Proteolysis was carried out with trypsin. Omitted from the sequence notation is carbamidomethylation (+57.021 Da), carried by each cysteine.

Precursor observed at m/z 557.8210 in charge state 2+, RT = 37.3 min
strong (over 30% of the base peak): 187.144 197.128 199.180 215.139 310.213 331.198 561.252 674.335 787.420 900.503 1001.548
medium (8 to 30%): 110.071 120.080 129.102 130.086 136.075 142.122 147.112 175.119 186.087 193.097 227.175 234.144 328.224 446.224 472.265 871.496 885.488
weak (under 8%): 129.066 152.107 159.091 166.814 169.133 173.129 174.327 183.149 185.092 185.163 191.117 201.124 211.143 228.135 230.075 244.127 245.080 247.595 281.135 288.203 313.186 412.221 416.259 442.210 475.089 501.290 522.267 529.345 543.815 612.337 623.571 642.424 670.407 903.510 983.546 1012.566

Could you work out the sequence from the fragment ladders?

Taking the precursor at m/z 557.8210 with its charge of 2+, we get a neutral mass of 1113.627 Da.

y ladder, starting at 19.018 for water plus a proton, read from the C-terminus:
y1 147.112: +128.094 = K
y2 234.144: +87.032 = S
y3 331.198: +97.054 = P
y4 446.224: +115.026 = D
y5 561.252: +115.028 = D
y6 674.335: +113.083 = L/I
y7 787.420: +113.085 = L/I
y8 900.503: +113.083 = L/I
y9 1001.548: +101.045 = T
Final y -> MH+: 113.09 = L/I

b series (read from the N-terminus; start 1.007, a proton):
b2 215.139: +214.132 = a mass that would fit L/I + T
b3 328.224: +113.085 = L/I

ITLIIDDPSK is the matched peptide, and its calculated mass is 1113.628 Da. These steps cannot tell L from I.

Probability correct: 0.99
Annotation: 147.112 -> y1+; 234.144 -> y2+; 331.198 -> y3+; 446.224 -> y4+; 561.252 -> y5+; 674.335 -> y6+; 787.420 -> y7+; 900.503 -> y8+; 1001.548 -> y9+; 215.139 -> b2+; 328.224 -> b3+; 129.102 -> y1-H2O+; 130.086 -> y1-NH3+; 313.186 -> y3-H2O+; 983.546 -> y9-H2O+; 197.128 -> b2-H2O+; 310.213 -> b3-H2O+; 187.144 -> a2+; 185.092 -> internal PS; 199.180 -> internal LI-CO; 227.175 -> internal LI